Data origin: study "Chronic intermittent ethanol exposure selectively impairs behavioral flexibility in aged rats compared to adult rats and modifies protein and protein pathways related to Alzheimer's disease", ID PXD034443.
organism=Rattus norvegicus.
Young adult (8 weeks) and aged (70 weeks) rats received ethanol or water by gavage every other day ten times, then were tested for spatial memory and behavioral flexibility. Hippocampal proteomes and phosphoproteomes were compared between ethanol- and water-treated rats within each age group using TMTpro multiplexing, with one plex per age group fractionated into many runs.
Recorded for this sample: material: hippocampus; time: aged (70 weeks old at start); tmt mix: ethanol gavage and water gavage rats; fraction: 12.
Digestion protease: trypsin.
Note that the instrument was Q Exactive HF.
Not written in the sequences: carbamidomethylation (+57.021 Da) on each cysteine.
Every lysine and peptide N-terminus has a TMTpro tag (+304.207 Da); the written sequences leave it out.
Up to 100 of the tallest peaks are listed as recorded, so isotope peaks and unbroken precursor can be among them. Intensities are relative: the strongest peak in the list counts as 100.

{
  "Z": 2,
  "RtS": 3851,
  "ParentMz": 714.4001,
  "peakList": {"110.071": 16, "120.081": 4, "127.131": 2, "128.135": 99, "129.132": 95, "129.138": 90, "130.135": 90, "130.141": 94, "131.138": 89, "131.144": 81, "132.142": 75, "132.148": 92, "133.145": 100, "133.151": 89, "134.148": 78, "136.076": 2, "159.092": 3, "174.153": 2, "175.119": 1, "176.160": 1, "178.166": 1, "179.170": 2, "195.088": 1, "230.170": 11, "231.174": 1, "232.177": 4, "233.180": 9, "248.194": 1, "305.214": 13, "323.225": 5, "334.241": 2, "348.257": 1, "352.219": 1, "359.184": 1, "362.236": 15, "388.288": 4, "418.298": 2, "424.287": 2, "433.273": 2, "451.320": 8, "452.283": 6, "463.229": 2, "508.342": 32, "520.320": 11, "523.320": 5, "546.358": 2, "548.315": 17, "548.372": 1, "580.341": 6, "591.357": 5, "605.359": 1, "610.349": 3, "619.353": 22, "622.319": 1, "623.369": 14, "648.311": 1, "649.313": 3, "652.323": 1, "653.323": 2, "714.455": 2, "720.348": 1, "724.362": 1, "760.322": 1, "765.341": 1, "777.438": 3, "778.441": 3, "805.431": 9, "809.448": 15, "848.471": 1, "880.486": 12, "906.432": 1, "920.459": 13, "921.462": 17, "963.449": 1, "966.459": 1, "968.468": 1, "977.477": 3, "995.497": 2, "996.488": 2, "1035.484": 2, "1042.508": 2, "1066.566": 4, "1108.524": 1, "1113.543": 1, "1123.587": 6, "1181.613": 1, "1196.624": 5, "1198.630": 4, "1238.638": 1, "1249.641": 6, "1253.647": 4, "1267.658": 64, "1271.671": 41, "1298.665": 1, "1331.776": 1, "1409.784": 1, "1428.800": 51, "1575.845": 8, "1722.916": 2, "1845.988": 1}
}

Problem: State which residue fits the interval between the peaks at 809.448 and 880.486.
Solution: Between the peaks lies a gap of 71.038, matching alanine (A), for which the residue mass is 71.037.

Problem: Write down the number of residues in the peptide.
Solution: Its length is 7 residues.

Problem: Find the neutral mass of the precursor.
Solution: First m/z − 1.00728, then × 2: 1426.786 Da.

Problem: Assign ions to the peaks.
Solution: y1 +K = 451.320, y2 +G = 508.342, y3 +D = 623.369, y4 +W = 809.448, y5 +A = 880.486, y6 +W = 1066.566, b1 +G = 362.236, b2 +W = 548.315, b3 +A = 619.353, b4 +W = 805.431, b5 +D = 920.459, b6 +G = 977.477, y3-H2O = 605.359, a1 = 334.241, a2 = 520.320, a3 = 591.357, a4 = 777.438, imm. W = 159.092, whole tag = 305.214, reporter = 127.131, reporter = 128.135, reporter = 129.132, reporter = 129.138, reporter = 130.135, reporter = 130.141, reporter = 131.138, reporter = 131.144, reporter = 132.142, reporter = 132.148, reporter = 133.145, reporter = 133.151, reporter = 134.148

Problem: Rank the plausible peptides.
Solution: GWAWDGK
Assignment confidence: very strong
Runners-up: nothing close

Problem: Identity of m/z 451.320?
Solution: m/z: 451.320 | Ion: y1 | Description: the last residue (K), charge 1+

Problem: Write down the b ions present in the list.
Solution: b1, b2, b3, b4, b5 and b6.

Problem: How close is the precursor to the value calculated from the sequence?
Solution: The calculated m/z equals 714.4000; accordingly, the error equals +0.2 ppm.